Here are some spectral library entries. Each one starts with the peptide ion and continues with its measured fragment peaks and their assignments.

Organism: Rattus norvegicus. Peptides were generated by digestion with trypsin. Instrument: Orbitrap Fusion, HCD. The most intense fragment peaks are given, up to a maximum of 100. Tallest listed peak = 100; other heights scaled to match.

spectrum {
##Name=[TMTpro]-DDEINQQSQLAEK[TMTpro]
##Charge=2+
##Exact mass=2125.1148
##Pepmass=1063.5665
|m/z (Th)|norm. int.|Ion|
|:---|:---|:---|
|155.52|4||
|166.75|4||
|173.15|8||
|173.50|20||
|174.21|3||
|175.12|4||
|178.17|5||
|179.17|6||
|187.92|4||
|195.44|4||
|211.55|4||
|220.63|3||
|222.64|4||
|225.46|3||
|226.08|3||
|230.17|49||
|232.18|9||
|233.18|20||
|243.11|6|internal NQ|
|243.80|4||
|244.13|4||
|245.08|4|internal DE|
|257.12|5|internal QQ|
|305.21|40|cleaved tag|
|322.24|6||
|327.13|4||
|332.36|4||
|335.91|4||
|340.55|4||
|344.46|4||
|350.61|4||
|354.14|6||
|388.29|20||
|420.24|37|b1|
|422.59|4||
|437.27|4||
|451.32|100|y1|
|509.82|4||
|535.27|70|b2|
|557.26|4||
|562.35|9|y2-H2O|
|574.28|6||
|577.33|4||
|580.36|70|y2|
|612.51|4||
|618.30|5||
|636.32|12|a3|
|651.40|46|y3|
|661.38|5||
|664.31|85|b3|
|676.59|4||
|749.40|12|a4|
|759.39|6|b4-H2O|
|764.48|33|y4|
|777.40|46|b4|
|794.42|4||
|825.52|9||
|868.52|17||
|875.51|7|y5-NH3|
|879.46|5||
|890.44|5||
|891.44|29|b5|
|892.54|13|y5|
|908.46|9||
|908.85|4||
|979.57|31|y6|
|987.40|4||
|992.51|8||
|1002.48|5||
|1019.50|22|b6|
|1020.50|25|b6 13C|
|1055.06|8|prec-NH3^2|
|1055.56|22||
|1090.61|5|y7-NH3|
|1107.63|8|y7|
|1108.63|11|y7 13C|
|1120.56|6||
|1136.63|4||
|1147.56|20|b7|
|1148.56|20|b7 13C|
|1163.66|58||
|1216.57|10|b8-H2O|
|1234.59|9|b8|
|1235.59|10|b8 13C|
|1235.70|6|y8|
|1236.69|8|y8 13C|
|1252.61|6||
|1334.64|5|a9|
|1344.63|8|b9-H2O|
|1349.73|7|y9|
|1350.74|14||
|1362.65|9|b9|
|1363.65|13|b9 13C|
|1476.73|13||
|1537.25|4||
|1547.77|10||
|1966.99|7||
|1967.99|10||
|1969.99|7||
|1972.01|13||
}
Reliability: high

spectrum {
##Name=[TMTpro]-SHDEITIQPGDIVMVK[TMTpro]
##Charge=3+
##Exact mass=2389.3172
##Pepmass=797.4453
|m/z (Th)|norm. int.|Ion|
|:---|:---|:---|
|155.08|2|internal PG|
|173.50|2||
|187.14|7|internal IT-CO|
|197.13|2|internal IT-H2O|
|198.12|2||
|201.12|2||
|203.12|3||
|208.11|1||
|209.09|2||
|213.16|1|internal IV|
|215.14|4|internal IT|
|230.17|6||
|232.18|1||
|233.18|2||
|242.15|2|internal IQ|
|245.08|1|internal DE|
|251.16|4||
|253.09|2|internal HD|
|265.16|5|b2^2|
|270.11|33|internal PGD|
|286.68|2||
|305.21|6|cleaved tag|
|322.17|1||
|322.67|28|b3^2|
|323.23|2||
|326.17|1||
|335.14|2||
|343.20|2|internal TIQ|
|355.20|19||
|369.18|1||
|373.19|13||
|378.19|1|b4-H2O^2|
|380.16|4||
|381.14|7||
|383.19|15|internal PGDI|
|386.69|5||
|387.19|81|b4^2|
|388.29|3||
|392.25|5|b1|
|398.17|2|internal QPGD|
|420.73|4||
|429.23|1||
|429.74|16||
|433.27|2||
|434.73|2|b5-H2O^2|
|443.23|2||
|443.73|28|b5^2|
|450.32|2||
|451.32|42|y1|
|454.27|4||
|466.23|3||
|471.25|1||
|472.24|6||
|476.25|5||
|480.26|2||
|482.26|7|internal PGDIV|
|484.75|5||
|485.25|100|b6-H2O^2|
|493.76|1||
|494.22|3||
|494.26|24|b6^2|
|501.31|2|a2|
|527.80|5||
|529.31|7|b2|
|536.80|2||
|541.79|6|b7-H2O^2|
|549.39|1||
|550.39|26|y2|
|550.80|4|b7^2|
|559.31|3||
|585.31|1||
|605.82|1|b8-H2O^2|
|613.30|3|internal PGDIVM|
|614.83|6|b8^2|
|636.87|2|y9-H2O^2|
|644.33|13|b3|
|680.43|2||
|681.43|35|y3|
|712.37|1||
|740.37|2|b11-H2O^2|
|745.38|3|a4|
|749.38|2|b11^2|
|749.48|1||
|773.38|19|b4|
|780.50|18|y4|
|858.46|4|a5|
|886.46|13|b5|
|893.58|3|y5|
|943.48|3||
|969.50|11|b6-H2O|
|987.51|8|b6|
|1008.61|1|y6|
|1065.63|2|y7|
|1072.60|2|a7|
|1082.58|7|b7-H2O|
|1100.59|6|b7|
|1117.62|2||
|1162.68|12|y8|
|1200.65|1|a8|
|1228.65|8|b8|
}
Reliability: high

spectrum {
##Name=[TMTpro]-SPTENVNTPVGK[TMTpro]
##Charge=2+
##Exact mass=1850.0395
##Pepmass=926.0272
|m/z (Th)|norm. int.|Ion|
|:---|:---|:---|
|173.15|2||
|173.50|10||
|174.15|2||
|178.17|2||
|199.11|2|internal PT|
|230.17|27||
|232.18|6||
|233.18|9||
|248.19|3||
|254.15|1|internal PVG|
|305.21|24|cleaved tag|
|310.14|2|internal PTE-H2O|
|328.15|4|internal PTE|
|348.26|2||
|362.24|3||
|364.25|17|a1|
|374.24|4||
|388.29|7||
|391.24|2||
|392.25|82|b1|
|417.22|1||
|420.24|2||
|427.30|3||
|436.26|2||
|442.19|9|internal PTEN|
|451.32|28|y1|
|472.29|2||
|475.30|2||
|507.34|2||
|508.34|66|y2|
|513.27|3||
|523.25|2||
|528.30|2||
|541.26|8|internal PTENV|
|544.32|2||
|547.34|2||
|548.34|2||
|549.34|3||
|562.35|2|a3|
|572.34|2|b3-H2O|
|574.30|2||
|590.35|13|b3|
|607.41|5|y3|
|617.39|2||
|638.28|2||
|655.30|3|internal PTENVN|
|675.36|2||
|686.45|3|y4-H2O|
|691.39|6|a4|
|701.38|1|b4-H2O|
|703.46|2||
|704.46|100|y4|
|712.33|2||
|719.39|22|b4|
|730.41|2|y11^2|
|738.34|3||
|739.33|1||
|756.35|4||
|761.48|3||
|787.50|3|y5-H2O|
|805.44|5|a5|
|805.51|20|y5|
|833.43|30|b5|
|886.50|2||
|901.54|3|y6-H2O|
|902.53|4|y6-NH3|
|904.01|2||
|904.51|10|a6|
|908.51|2||
|917.02|4|prec-H2O^2|
|917.52|12|prec-NH3^2|
|919.55|21|y6|
|930.52|2||
|932.50|20|b6|
|1001.52|1||
|1018.55|3|a7|
|1018.62|8|y7|
|1029.52|2|b7-NH3|
|1046.54|21|b7|
|1102.57|2||
|1103.60|3||
|1119.59|4|a8|
|1129.58|6|b8-H2O|
|1132.66|6|y8|
|1147.59|18|b8|
|1300.67|1||
|1304.69|2||
|1343.71|6|b10|
|1400.74|1|b11|
|1442.78|3|y11-NH3|
|1459.81|7|y11|
|1546.84|2||
|1660.89|1||
|1672.89|4||
|1677.91|3||
|1689.91|3||
|1690.91|5||
|1691.91|7||
|1693.92|5||
|1694.93|8||
}
Reliability: high

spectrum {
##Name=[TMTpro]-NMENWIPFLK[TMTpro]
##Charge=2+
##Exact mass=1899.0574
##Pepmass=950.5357
|m/z (Th)|norm. int.|Ion|
|:---|:---|:---|
|120.08|6|imm F|
|136.08|3||
|159.09|5|imm W|
|169.13|3||
|173.50|21||
|175.12|6||
|181.10|4||
|183.11|3||
|195.15|3||
|209.10|3||
|212.10|3||
|214.06|3||
|217.13|3|internal PF-CO|
|227.12|6||
|230.17|23||
|232.18|4||
|233.18|7||
|239.94|2||
|243.13|2||
|244.09|3|internal EN|
|245.13|6|internal PF|
|248.19|4||
|255.12|8||
|275.41|2||
|284.71|2||
|292.58|2||
|301.13|2|internal NW|
|302.13|2||
|305.21|19|cleaved tag|
|311.51|2||
|316.08|2||
|323.72|3||
|338.18|2||
|347.10|3||
|348.26|9||
|358.21|2|internal IPF|
|360.47|2||
|381.20|5||
|382.03|2||
|388.29|7||
|391.26|3|a1|
|392.25|3||
|418.18|7||
|418.30|5||
|419.26|25|b1|
|424.29|3||
|442.62|2||
|450.32|3||
|451.32|54|y1|
|452.28|4||
|452.76|15||
|476.24|2||
|481.24|12||
|501.78|3||
|504.32|4||
|507.29|3||
|508.34|3||
|516.76|14||
|517.25|4||
|522.30|9|a2|
|548.37|11||
|548.50|2||
|550.30|14|b2|
|564.40|22|y2|
|564.81|9||
|573.30|6||
|579.36|5||
|609.39|3||
|622.83|5||
|632.60|3||
|651.35|5|a3|
|653.40|6||
|679.34|20|b3|
|704.32|3||
|711.47|7|y3|
|750.30|3||
|765.39|3|a4|
|793.38|53|b4|
|806.87|3||
|807.52|3||
|808.52|100|y4|
|820.48|9||
|832.42|2||
|850.40|4||
|921.61|6|y5|
|934.44|4||
|942.02|3|prec-NH3^2|
|942.53|3|prec-NH3^2 13C|
|962.44|3|b5-NH3|
|963.49|3||
|979.46|55|b5|
|1032.50|4||
|1047.52|5||
|1064.55|8|a6|
|1075.53|3|b6-NH3|
|1092.55|30|b6|
|1145.59|3||
|1457.20|3||
|1549.31|3||
|1661.85|3||
}
Reliability: high

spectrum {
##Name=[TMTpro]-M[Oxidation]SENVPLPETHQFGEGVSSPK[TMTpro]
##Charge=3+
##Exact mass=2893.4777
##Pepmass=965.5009
|m/z (Th)|norm. int.|Ion|
|:---|:---|:---|
|155.09|6||
|173.50|48||
|175.12|6||
|179.17|4||
|183.15|5||
|211.12|6||
|227.10|14||
|230.17|24||
|232.18|5||
|233.18|11||
|239.11|11||
|240.10|6||
|243.11|5||
|244.09|12|internal GEG|
|266.12|13||
|276.22|8||
|305.21|20|cleaved tag|
|310.14|8|internal PET-H2O|
|323.22|5||
|325.66|4||
|328.15|12|internal PET|
|351.13|4||
|360.26|4||
|367.17|9|internal THQ|
|371.17|4||
|373.17|4|internal EGVS|
|388.25|8||
|388.29|8||
|391.69|4||
|404.28|4||
|420.24|13||
|437.21|6||
|437.24|4|internal PLPE|
|441.22|9||
|451.32|29|y1|
|452.25|11|b1|
|465.21|6|internal PETH|
|475.28|4|b2-CH4SO|
|482.24|8||
|530.33|5||
|548.37|100|y2|
|576.82|5||
|585.83|8||
|593.27|15|internal PETHQ|
|593.33|4||
|604.33|7|b3-CH4SO|
|617.39|4|y3-H2O|
|629.90|12||
|635.40|25|y3|
|658.38|27||
|668.32|7|b3|
|674.86|6||
|690.37|5||
|718.37|24|b4-CH4SO|
|722.44|47|y4|
|738.89|4|y11^2|
|739.39|9||
|740.34|4|internal PETHQF|
|746.39|5||
|754.37|4|a4|
|754.90|8||
|782.37|28|b4|
|786.90|5||
|787.41|6||
|789.44|16||
|803.40|5||
|810.42|7||
|810.92|8||
|817.44|49|b5-CH4SO|
|821.51|7|y5|
|842.47|6||
|842.92|7||
|853.44|12|a5|
|878.53|16|y6|
|881.43|46|b5|
|884.45|5||
|887.00|11||
|893.96|5||
|902.46|12|y14^2|
|909.00|4||
|909.50|7||
|914.49|4|b6-CH4SO|
|916.45|4||
|944.50|7||
|999.58|5||
|1008.03|6||
|1027.57|27|b7-CH4SO|
|1038.00|4||
|1063.58|5|a7|
|1064.59|20|y8|
|1091.57|15|b7|
|1211.66|16|y9|
|1301.68|4||
|1322.68|5|y10-NH3|
|1336.69|6||
|1339.72|5|y10|
|1340.72|5|y10 13C|
|1369.18|4||
|1511.74|4||
|1774.87|4||
}
Reliability: high

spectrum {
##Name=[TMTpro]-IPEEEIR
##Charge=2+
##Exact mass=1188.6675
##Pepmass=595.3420
|m/z (Th)|norm. int.|Ion|
|:---|:---|:---|
|120.08|2||
|156.11|6||
|157.11|2|y1-H2O|
|158.09|13|y1-NH3|
|173.50|8||
|175.12|70|y1|
|197.13|2||
|199.11|6|internal PE-CO|
|215.14|3|internal EI-CO|
|227.10|15|internal PE|
|228.17|2||
|229.15|2||
|230.17|11||
|232.18|2||
|233.18|5||
|235.19|1||
|241.08|3|internal EE-H2O|
|243.13|2|internal EI|
|248.19|3||
|253.17|2||
|255.14|1||
|259.09|8|internal EE|
|271.18|15|y2-NH3|
|276.17|1||
|288.20|100|y2|
|304.23|5||
|305.21|30|cleaved tag|
|323.23|3||
|326.17|2||
|328.15|1||
|338.14|1|internal PEE-H2O|
|354.17|1|internal EEI-H2O|
|356.15|25|internal PEE|
|370.12|2|internal EEE-H2O|
|372.18|2|internal EEI|
|376.25|2||
|382.21|3||
|388.14|3|internal EEE|
|389.30|1||
|390.30|42|a1|
|399.24|3|y3-H2O|
|400.22|2|y3-NH3|
|417.25|21|y3|
|417.30|2||
|418.30|95|b1|
|451.32|2||
|457.19|4||
|467.18|4||
|485.19|36|internal PEEE|
|489.34|2||
|511.25|1||
|515.35|1|b2|
|528.28|2|y4-H2O|
|529.26|3|y4-NH3|
|546.29|28|y4|
|546.36|2||
|549.29|1||
|552.27|1||
|570.28|7||
|580.26|3||
|586.34|1|prec-H2O^2|
|598.27|12|internal PEEEI|
|615.30|3||
|616.28|2||
|616.40|2|a3|
|644.39|14|b3|
|675.33|2|y5|
|694.34|3||
|712.35|5||
|730.36|2||
|737.35|3||
|738.33|2||
|747.36|1||
|754.37|2|y6-H2O|
|755.36|18|y6-NH3|
|772.38|55|y6|
|773.44|14|b4|
|787.50|1||
|860.45|1||
|874.48|4|a5|
|885.47|3||
|902.48|18|b5|
|942.49|3||
|957.50|2||
|960.51|7||
|1011.51|6||
|1012.52|8||
|1014.52|4||
|1015.53|6||
|1016.53|7||
|1017.53|12||
|1028.54|11||
|1028.59|2||
|1029.54|61||
|1032.55|34||
|1033.55|47||
|1034.56|76||
|1058.54|4||
|1060.55|3||
|1061.55|4||
}
Reliability: high